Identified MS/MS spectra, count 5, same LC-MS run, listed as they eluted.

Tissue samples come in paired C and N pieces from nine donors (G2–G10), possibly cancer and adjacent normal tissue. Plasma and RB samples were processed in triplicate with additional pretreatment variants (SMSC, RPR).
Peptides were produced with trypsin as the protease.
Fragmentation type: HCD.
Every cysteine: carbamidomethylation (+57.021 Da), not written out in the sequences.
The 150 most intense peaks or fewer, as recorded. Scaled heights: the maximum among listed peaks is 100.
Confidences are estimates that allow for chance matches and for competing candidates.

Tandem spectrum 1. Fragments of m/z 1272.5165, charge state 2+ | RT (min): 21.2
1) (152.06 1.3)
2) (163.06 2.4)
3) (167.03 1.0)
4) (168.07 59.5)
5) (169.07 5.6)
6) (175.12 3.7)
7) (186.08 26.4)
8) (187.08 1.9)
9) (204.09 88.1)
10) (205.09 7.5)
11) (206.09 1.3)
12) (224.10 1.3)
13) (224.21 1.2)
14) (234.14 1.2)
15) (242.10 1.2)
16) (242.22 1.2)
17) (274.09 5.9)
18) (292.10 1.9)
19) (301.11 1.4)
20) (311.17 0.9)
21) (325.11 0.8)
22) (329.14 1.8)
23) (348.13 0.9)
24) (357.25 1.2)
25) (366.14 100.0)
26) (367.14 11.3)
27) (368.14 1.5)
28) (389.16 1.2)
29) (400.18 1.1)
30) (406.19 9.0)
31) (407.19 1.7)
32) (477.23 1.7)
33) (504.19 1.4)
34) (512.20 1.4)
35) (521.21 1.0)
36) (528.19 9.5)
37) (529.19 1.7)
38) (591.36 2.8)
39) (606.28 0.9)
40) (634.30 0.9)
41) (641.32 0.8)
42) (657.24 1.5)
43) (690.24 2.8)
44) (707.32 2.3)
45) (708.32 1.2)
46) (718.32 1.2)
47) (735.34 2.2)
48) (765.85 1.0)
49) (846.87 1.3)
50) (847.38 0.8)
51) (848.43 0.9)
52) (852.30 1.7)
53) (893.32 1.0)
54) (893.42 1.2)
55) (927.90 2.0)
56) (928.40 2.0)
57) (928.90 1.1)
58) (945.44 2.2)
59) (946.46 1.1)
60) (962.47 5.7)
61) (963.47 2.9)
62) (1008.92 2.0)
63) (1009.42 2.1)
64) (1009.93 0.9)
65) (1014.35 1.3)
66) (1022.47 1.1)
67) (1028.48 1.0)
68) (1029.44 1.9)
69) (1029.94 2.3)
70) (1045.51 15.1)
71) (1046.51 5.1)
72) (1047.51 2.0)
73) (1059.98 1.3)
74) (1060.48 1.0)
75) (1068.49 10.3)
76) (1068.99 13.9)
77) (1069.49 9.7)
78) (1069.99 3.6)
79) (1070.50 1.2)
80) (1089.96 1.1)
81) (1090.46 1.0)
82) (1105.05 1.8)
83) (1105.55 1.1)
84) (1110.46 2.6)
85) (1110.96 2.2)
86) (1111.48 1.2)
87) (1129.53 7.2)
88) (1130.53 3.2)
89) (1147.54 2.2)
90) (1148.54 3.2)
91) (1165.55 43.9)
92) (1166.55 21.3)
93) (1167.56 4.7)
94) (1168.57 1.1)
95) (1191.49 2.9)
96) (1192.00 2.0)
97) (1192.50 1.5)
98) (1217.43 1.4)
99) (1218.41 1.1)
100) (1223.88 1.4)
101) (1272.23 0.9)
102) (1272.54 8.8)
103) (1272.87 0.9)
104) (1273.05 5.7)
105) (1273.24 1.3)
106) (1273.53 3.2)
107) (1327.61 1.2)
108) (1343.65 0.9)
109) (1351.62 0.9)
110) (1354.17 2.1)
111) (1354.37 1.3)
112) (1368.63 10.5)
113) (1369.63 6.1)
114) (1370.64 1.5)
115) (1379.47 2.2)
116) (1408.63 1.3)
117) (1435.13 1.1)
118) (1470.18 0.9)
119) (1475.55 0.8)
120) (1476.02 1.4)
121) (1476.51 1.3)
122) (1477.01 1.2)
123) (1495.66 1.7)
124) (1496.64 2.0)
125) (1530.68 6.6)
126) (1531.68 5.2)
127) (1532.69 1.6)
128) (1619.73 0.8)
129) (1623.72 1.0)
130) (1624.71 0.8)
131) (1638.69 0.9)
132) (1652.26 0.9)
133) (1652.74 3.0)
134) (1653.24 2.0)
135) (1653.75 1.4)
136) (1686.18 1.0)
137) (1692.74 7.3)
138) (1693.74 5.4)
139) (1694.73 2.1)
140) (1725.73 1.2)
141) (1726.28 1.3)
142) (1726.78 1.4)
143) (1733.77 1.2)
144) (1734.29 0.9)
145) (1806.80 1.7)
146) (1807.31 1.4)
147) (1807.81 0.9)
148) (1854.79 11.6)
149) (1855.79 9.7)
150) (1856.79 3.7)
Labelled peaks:
175.12 → y1
406.19 → y3
735.34 → y6
389.16 → y3-NH3
504.19 → y4-NH3
718.32 → y6-NH3
168.07 → ox HexNAc-2H2O
186.08 → ox HexNAc-H2O
204.09 → ox HexNAc
366.14 → ox HexHexNAc
528.19 → ox Hex2HexNAc
765.85 → Y3++
846.87 → Y4++
927.90 → Y5++
962.47 → Y0
1165.55 → Y1
1368.63 → Y2
1530.68 → Y3
1692.74 → Y4
1854.79 → Y5
169.07 → ox HexNAc-2H2O 13C
187.08 → ox HexNAc-H2O 13C
205.09 → ox HexNAc 13C
206.09 → ox HexNAc 13C2
367.14 → ox HexHexNAc 13C
368.14 → ox HexHexNAc 13C2
407.19 → y3 13C
529.19 → ox Hex2HexNAc 13C
847.38 → Y4++ 13C
928.40 → Y5++ 13C
928.90 → Y5++ 13C2
963.47 → Y0 13C
1166.55 → Y1 13C
1167.56 → Y1 13C2
1168.57 → Y1 13C3
1369.63 → Y2 13C
1370.64 → Y2 13C2
1531.68 → Y3 13C
1532.69 → Y3 13C2
1693.74 → Y4 13C
1855.79 → Y5 13C
1856.79 → Y5 13C2
Top candidate: NITLDCAR plus an N-glycan near 1582 Da; its composition is open
Confidence: good, 90%
Other candidates: none

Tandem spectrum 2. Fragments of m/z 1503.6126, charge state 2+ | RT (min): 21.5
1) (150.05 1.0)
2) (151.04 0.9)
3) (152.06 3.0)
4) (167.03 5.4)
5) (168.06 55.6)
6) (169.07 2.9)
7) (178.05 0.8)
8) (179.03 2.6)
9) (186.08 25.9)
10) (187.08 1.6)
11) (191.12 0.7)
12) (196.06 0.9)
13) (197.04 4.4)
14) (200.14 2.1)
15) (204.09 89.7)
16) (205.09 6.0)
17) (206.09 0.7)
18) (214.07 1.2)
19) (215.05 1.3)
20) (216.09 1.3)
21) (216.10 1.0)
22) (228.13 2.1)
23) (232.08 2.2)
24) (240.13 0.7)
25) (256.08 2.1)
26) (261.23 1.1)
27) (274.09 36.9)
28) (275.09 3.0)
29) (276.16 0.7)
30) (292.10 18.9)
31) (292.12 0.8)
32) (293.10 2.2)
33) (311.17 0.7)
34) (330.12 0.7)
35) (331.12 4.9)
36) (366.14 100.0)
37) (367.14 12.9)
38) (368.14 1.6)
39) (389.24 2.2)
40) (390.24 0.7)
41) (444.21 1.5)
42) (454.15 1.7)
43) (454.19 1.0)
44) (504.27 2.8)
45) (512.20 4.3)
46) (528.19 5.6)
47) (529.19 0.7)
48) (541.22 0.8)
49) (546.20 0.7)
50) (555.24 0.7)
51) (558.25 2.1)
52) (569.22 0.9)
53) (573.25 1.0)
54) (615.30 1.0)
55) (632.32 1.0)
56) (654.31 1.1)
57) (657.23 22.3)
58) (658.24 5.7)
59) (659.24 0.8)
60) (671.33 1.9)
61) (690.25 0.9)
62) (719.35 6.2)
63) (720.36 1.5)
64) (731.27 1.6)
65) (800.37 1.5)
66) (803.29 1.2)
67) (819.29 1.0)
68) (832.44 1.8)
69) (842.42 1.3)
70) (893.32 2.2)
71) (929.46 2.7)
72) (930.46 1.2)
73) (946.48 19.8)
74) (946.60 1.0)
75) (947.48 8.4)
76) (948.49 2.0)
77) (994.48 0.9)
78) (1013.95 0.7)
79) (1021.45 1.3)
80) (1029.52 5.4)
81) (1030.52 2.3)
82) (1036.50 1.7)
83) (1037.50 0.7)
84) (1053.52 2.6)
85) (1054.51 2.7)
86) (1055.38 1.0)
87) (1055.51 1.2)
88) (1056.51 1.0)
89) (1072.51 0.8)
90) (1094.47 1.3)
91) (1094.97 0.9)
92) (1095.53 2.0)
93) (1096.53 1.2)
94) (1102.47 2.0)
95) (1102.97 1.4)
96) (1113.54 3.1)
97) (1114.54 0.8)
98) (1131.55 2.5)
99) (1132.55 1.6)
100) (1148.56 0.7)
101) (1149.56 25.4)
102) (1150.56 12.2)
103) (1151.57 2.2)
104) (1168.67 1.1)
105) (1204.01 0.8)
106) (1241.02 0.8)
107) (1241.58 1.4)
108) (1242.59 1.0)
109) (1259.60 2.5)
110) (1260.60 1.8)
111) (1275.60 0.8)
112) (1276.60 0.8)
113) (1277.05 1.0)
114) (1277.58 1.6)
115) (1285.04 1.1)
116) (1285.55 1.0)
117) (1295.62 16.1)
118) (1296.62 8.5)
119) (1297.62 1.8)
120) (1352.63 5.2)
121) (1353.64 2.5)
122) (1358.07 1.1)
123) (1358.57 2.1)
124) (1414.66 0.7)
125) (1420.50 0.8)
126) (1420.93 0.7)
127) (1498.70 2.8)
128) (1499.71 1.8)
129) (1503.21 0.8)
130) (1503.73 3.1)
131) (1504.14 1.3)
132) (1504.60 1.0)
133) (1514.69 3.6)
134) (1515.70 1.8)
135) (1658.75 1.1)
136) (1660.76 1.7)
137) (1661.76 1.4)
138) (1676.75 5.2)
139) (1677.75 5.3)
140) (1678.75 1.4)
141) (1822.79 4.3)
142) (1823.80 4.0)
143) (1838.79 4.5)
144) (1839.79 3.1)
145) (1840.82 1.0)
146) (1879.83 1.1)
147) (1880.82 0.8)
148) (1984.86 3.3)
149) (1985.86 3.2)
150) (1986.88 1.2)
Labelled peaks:
389.24 → y3
504.27 → y4
632.32 → y5
719.35 → y6
832.44 → y7
228.13 → b2
558.25 → b5
671.33 → b6
800.37 → b7
615.30 → y5-NH3
654.31 → b6-NH3
200.14 → a2
168.06 → ox HexNAc-2H2O
186.08 → ox HexNAc-H2O
204.09 → ox HexNAc
274.09 → ox NeuAc-H2O
292.10 → ox NeuAc
366.14 → ox HexHexNAc
512.20 → ox HexHexNAcFuc
528.19 → ox Hex2HexNAc
657.23 → ox HexHexNAcNeuAc
946.48 → Y0
1149.56 → Y1
1295.62 → Y1+Fuc
1352.63 → Y2
1498.70 → Y2+Fuc
1514.69 → Y3
1676.75 → Y4
1838.79 → Y5
216.10 → internal-SQ
331.12 → internal-SQD
444.21 → internal-ISQD
169.07 → ox HexNAc-2H2O 13C
187.08 → ox HexNAc-H2O 13C
205.09 → ox HexNAc 13C
206.09 → ox HexNAc 13C2
275.09 → ox NeuAc-H2O 13C
293.10 → ox NeuAc 13C
367.14 → ox HexHexNAc 13C
368.14 → ox HexHexNAc 13C2
390.24 → y3 13C
529.19 → ox Hex2HexNAc 13C
658.24 → ox HexHexNAcNeuAc 13C
659.24 → ox HexHexNAcNeuAc 13C2
720.36 → y6 13C
947.48 → Y0 13C
948.49 → Y0 13C2
1150.56 → Y1 13C
1151.57 → Y1 13C2
1296.62 → Y1+Fuc 13C
1297.62 → Y1+Fuc 13C2
1353.64 → Y2 13C
1499.71 → Y2+Fuc 13C
1515.70 → Y3 13C
1677.75 → Y4 13C
1678.75 → Y4 13C2
1839.79 → Y5 13C
Top candidate: N(+2059.73)ISQDLEK
Confidence: good, 90%
Other candidates: none
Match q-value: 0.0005

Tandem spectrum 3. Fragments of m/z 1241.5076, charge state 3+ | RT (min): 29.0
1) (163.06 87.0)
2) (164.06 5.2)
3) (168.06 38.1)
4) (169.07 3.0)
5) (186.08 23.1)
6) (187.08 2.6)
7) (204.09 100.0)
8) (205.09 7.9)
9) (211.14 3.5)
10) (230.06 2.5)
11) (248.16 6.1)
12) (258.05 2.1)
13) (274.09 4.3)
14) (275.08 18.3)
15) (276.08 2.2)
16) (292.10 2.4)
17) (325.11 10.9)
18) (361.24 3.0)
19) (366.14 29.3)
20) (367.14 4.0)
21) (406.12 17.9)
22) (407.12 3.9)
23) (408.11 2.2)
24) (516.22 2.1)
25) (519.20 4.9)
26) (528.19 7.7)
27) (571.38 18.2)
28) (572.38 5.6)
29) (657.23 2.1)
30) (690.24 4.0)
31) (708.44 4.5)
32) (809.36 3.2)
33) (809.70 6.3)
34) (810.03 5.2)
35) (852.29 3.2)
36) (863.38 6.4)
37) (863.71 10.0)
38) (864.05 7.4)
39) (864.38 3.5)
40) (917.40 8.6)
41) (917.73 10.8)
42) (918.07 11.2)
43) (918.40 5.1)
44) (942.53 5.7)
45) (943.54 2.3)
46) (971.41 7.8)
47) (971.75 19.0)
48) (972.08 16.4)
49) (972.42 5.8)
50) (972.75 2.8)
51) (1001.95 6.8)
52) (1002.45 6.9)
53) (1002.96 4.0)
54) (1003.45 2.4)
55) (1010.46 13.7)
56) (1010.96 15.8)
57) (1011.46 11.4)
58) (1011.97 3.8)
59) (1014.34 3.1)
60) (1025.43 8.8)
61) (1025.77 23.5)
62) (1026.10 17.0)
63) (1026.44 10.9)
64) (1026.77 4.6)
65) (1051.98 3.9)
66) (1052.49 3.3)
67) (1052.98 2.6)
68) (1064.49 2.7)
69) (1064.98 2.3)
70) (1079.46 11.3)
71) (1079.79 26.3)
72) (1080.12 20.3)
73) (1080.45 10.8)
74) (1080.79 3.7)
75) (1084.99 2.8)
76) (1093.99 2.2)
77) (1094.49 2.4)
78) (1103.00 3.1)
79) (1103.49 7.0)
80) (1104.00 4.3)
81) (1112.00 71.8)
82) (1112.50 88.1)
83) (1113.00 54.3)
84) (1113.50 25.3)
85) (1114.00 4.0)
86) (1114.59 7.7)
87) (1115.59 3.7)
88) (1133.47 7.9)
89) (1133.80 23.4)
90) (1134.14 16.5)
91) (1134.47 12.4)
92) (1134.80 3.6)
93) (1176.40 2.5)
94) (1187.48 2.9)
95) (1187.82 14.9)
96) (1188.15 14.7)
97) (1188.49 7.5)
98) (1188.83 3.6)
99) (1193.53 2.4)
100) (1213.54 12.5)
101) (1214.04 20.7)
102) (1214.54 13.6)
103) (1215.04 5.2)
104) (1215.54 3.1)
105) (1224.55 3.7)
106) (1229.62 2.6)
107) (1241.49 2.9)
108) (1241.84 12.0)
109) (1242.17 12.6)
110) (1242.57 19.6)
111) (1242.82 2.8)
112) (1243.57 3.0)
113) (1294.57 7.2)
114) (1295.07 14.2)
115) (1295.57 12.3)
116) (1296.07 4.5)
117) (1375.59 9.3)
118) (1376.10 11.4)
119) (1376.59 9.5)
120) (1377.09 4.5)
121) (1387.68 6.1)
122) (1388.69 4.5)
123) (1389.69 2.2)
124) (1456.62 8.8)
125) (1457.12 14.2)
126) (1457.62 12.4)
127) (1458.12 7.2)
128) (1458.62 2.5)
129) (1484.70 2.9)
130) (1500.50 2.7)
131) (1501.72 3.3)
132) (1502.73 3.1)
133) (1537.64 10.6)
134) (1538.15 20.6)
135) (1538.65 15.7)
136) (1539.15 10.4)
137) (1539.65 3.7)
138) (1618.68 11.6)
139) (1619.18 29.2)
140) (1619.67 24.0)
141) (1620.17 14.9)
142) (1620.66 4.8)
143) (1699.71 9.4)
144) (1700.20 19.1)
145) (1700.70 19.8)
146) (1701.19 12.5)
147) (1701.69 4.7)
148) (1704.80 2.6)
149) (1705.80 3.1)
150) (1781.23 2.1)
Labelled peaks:
248.16 → y2
361.24 → y3
571.38 → y5
708.44 → y6
942.53 → y8
1114.59 → y10
1229.62 → y11
1387.68 → y13
1501.72 → y14
275.08 → b2
406.12 → b3
519.20 → b4
1484.70 → y14-NH3
258.05 → b2-NH3
168.06 → ox HexNAc-2H2O
186.08 → ox HexNAc-H2O
204.09 → ox HexNAc
366.14 → ox HexHexNAc
528.19 → ox Hex2HexNAc
809.36 → Y2+++
863.38 → Y3+++
917.40 → Y4+++
971.41 → Y5+++
1010.46 → Y0++
1112.00 → Y1++
1213.54 → Y2++
1294.57 → Y3++
1375.59 → Y4++
1456.62 → Y5++
1241.49 → parent+++
211.14 → internal-PL
169.07 → ox HexNAc-2H2O 13C
187.08 → ox HexNAc-H2O 13C
205.09 → ox HexNAc 13C
276.08 → b2 13C
367.14 → ox HexHexNAc 13C
407.12 → b3 13C
572.38 → y5 13C
809.70 → Y2+++ 13C
810.03 → Y2+++ 13C2
863.71 → Y3+++ 13C
864.05 → Y3+++ 13C2
864.38 → Y3+++ 13C3
917.73 → Y4+++ 13C
918.07 → Y4+++ 13C2
918.40 → Y4+++ 13C3
943.54 → y8 13C
971.75 → Y5+++ 13C
972.08 → Y5+++ 13C2
972.42 → Y5+++ 13C3
1010.96 → Y0++ 13C
1011.46 → Y0++ 13C2
1011.97 → Y0++ 13C3
1112.50 → Y1++ 13C
1113.00 → Y1++ 13C2
1113.50 → Y1++ 13C3
1115.59 → y10 13C
1214.04 → Y2++ 13C
1214.54 → Y2++ 13C2
1215.04 → Y2++ 13C3
1241.84 → parent+++ 13C
1242.17 → parent+++ 13C2
1295.07 → Y3++ 13C
1295.57 → Y3++ 13C2
1296.07 → Y3++ 13C3
1376.10 → Y4++ 13C
1376.59 → Y4++ 13C2
1377.09 → Y4++ 13C3
1388.69 → y13 13C
1389.69 → y13 13C2
1457.12 → Y5++ 13C
1457.62 → Y5++ 13C2
1458.12 → Y5++ 13C3
1502.73 → y14 13C
Top candidate: CNMINGTDGDSFHPLITK carrying about 1703 Da of N-glycan of unsettled composition
Confidence: good, 90%
Other candidates: none

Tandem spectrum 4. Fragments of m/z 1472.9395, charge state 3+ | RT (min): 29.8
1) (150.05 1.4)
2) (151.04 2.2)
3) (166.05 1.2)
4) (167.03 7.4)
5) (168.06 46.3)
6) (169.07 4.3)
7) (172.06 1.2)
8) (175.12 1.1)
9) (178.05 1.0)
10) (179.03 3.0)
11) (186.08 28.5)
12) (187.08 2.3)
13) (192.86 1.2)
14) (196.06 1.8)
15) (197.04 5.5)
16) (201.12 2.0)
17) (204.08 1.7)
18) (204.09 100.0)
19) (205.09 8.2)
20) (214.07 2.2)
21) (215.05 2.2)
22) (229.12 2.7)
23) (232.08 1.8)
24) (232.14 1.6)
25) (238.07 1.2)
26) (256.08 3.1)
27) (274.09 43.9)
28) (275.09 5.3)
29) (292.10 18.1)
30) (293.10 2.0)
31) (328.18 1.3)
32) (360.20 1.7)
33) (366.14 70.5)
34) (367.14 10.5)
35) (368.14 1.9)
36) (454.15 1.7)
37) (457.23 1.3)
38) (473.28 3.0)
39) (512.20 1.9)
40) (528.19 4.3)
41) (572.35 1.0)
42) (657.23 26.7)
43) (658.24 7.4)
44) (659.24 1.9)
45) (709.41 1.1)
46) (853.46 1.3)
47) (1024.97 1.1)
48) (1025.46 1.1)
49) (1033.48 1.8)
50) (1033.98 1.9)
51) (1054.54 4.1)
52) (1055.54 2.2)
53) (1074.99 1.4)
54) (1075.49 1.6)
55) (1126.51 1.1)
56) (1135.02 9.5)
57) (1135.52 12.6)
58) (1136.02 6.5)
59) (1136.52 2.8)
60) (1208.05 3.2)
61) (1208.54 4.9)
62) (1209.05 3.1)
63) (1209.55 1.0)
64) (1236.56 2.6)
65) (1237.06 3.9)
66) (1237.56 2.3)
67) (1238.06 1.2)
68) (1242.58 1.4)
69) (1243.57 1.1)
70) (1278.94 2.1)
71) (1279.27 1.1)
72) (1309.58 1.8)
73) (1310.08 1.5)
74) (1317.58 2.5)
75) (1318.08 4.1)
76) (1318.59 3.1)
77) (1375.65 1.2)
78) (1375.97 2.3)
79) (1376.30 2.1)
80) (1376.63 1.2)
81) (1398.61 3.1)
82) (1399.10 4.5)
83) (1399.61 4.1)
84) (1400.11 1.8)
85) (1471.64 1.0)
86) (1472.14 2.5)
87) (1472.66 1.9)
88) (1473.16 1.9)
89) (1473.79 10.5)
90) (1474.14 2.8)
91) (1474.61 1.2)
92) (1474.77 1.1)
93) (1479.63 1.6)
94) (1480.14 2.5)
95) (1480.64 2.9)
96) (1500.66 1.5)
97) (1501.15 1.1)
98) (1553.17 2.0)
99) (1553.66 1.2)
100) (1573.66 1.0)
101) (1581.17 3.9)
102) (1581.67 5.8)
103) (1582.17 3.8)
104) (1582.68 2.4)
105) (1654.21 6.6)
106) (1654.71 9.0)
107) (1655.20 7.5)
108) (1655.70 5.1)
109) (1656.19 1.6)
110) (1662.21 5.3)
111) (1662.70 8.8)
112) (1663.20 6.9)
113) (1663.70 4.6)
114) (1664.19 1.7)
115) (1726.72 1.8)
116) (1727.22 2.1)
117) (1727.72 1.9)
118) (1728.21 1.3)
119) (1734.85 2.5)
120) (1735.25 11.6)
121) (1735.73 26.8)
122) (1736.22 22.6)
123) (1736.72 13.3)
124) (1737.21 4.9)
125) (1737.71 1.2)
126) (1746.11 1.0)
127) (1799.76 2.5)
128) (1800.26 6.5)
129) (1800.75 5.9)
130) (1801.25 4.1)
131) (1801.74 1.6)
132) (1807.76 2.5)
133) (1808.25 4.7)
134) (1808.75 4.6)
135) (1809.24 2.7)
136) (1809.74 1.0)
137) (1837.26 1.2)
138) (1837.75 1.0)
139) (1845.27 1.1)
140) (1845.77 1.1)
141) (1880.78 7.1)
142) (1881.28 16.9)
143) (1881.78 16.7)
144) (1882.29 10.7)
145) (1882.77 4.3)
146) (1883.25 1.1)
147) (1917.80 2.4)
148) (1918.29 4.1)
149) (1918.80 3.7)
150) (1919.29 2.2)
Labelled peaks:
175.12 → y1
232.14 → y2
360.20 → y3
473.28 → y4
572.35 → y5
709.41 → y6
853.46 → y8
1054.54 → y10
229.12 → b2
328.18 → b3
457.23 → b4
201.12 → a2
168.06 → ox HexNAc-2H2O
186.08 → ox HexNAc-H2O
204.09 → ox HexNAc
274.09 → ox NeuAc-H2O
292.10 → ox NeuAc
366.14 → ox HexHexNAc
512.20 → ox HexHexNAcFuc
528.19 → ox Hex2HexNAc
657.23 → ox HexHexNAcNeuAc
1033.48 → Y0++
1135.02 → Y1++
1208.05 → Y1+Fuc++
1236.56 → Y2++
1309.58 → Y2+Fuc++
1317.58 → Y3++
1398.61 → Y4++
1479.63 → Y5++
169.07 → ox HexNAc-2H2O 13C
187.08 → ox HexNAc-H2O 13C
205.09 → ox HexNAc 13C
275.09 → ox NeuAc-H2O 13C
293.10 → ox NeuAc 13C
367.14 → ox HexHexNAc 13C
368.14 → ox HexHexNAc 13C2
658.24 → ox HexHexNAcNeuAc 13C
659.24 → ox HexHexNAcNeuAc 13C2
1033.98 → Y0++ 13C
1055.54 → y10 13C
1135.52 → Y1++ 13C
1136.02 → Y1++ 13C2
1136.52 → Y1++ 13C3
1208.54 → Y1+Fuc++ 13C
1209.05 → Y1+Fuc++ 13C2
1209.55 → Y1+Fuc++ 13C3
1237.06 → Y2++ 13C
1237.56 → Y2++ 13C2
1238.06 → Y2++ 13C3
1310.08 → Y2+Fuc++ 13C
1318.08 → Y3++ 13C
1318.59 → Y3++ 13C2
1399.10 → Y4++ 13C
1399.61 → Y4++ 13C2
1400.11 → Y4++ 13C3
1480.14 → Y5++ 13C
1480.64 → Y5++ 13C2
Top candidate: DIVEYYNDSNGSHVLQGR with an N-glycan of composition HexNAc4Hex5Fuc1NeuAc2 (+2350.830 Da); the site is not settled
Confidence: good, 90%
Other candidates: none

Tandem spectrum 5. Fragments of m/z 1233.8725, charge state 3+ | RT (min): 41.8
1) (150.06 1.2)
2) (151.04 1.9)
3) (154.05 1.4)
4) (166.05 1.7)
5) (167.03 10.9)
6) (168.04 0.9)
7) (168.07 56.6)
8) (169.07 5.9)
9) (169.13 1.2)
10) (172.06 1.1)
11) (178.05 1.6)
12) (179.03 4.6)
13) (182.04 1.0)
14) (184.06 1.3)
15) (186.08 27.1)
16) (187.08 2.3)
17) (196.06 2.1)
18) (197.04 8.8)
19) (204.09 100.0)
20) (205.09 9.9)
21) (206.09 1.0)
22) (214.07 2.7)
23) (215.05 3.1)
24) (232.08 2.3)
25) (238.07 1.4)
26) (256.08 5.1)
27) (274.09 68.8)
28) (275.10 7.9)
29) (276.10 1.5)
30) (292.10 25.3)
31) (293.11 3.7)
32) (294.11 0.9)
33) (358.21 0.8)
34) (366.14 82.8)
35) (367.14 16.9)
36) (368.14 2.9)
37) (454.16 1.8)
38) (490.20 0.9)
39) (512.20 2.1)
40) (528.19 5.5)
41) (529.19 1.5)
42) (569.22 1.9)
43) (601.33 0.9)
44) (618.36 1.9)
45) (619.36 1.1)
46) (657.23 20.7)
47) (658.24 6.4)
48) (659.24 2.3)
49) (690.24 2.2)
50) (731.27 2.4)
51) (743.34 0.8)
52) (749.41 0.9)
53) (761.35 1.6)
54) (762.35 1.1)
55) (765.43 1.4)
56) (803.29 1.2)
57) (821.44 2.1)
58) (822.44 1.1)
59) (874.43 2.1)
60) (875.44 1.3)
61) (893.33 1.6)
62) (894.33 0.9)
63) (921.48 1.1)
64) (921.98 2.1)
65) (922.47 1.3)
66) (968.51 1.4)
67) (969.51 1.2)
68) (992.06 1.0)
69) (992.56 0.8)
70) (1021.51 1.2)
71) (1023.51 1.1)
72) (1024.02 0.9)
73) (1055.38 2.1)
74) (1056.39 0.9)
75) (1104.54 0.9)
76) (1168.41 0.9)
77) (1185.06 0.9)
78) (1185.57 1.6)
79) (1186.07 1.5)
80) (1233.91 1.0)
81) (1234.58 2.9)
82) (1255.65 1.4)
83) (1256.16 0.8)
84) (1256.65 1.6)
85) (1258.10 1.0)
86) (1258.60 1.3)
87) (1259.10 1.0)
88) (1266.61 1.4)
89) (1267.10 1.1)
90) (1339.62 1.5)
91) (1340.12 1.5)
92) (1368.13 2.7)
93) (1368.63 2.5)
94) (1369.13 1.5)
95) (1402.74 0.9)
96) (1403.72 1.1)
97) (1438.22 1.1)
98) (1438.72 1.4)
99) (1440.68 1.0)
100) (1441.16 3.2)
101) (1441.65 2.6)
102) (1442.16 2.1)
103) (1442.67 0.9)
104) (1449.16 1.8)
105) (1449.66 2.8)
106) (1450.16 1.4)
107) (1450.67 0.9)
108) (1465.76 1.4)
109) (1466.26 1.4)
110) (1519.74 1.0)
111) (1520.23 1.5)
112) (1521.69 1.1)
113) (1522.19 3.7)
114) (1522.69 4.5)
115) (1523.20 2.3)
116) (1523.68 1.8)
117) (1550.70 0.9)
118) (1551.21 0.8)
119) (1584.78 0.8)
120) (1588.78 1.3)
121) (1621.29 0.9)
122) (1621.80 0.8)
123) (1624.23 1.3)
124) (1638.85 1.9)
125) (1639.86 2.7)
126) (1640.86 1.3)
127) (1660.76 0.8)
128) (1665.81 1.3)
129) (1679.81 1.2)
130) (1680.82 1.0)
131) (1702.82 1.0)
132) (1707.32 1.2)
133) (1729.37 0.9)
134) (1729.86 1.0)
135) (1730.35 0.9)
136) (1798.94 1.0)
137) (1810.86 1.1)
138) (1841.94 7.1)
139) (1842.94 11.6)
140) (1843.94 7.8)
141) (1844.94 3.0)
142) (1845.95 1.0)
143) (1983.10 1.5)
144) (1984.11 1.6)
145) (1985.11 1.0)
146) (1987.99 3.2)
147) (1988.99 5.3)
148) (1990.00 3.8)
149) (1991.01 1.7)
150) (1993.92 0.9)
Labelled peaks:
618.36 → y5
765.43 → y6
761.35 → b7
874.43 → b8
1021.51 → b9
168.07 → ox HexNAc-2H2O
186.08 → ox HexNAc-H2O
204.09 → ox HexNAc
274.09 → ox NeuAc-H2O
292.10 → ox NeuAc
366.14 → ox HexHexNAc
512.20 → ox HexHexNAcFuc
528.19 → ox Hex2HexNAc
657.23 → ox HexHexNAcNeuAc
921.48 → Y1++
1638.85 → Y0
1841.94 → Y1
1987.99 → Y1+Fuc
358.21 → internal-IFP
169.07 → ox HexNAc-2H2O 13C
187.08 → ox HexNAc-H2O 13C
205.09 → ox HexNAc 13C
206.09 → ox HexNAc 13C2
275.10 → ox NeuAc-H2O 13C
276.10 → ox NeuAc-H2O 13C2
293.11 → ox NeuAc 13C
294.11 → ox NeuAc 13C2
367.14 → ox HexHexNAc 13C
368.14 → ox HexHexNAc 13C2
529.19 → ox Hex2HexNAc 13C
619.36 → y5 13C
658.24 → ox HexHexNAcNeuAc 13C
659.24 → ox HexHexNAcNeuAc 13C2
762.35 → b7 13C
875.44 → b8 13C
921.98 → Y1++ 13C
922.47 → Y1++ 13C2
1639.86 → Y0 13C
1640.86 → Y0 13C2
1842.94 → Y1 13C
1843.94 → Y1 13C2
1844.94 → Y1 13C3
1988.99 → Y1+Fuc 13C
1990.00 → Y1+Fuc 13C2
1991.01 → Y1+Fuc 13C3
Top candidate: MTQESALIFPFLN(+2059.73)K as its M+1 isotope
Confidence: good, 90%
Other candidates: none
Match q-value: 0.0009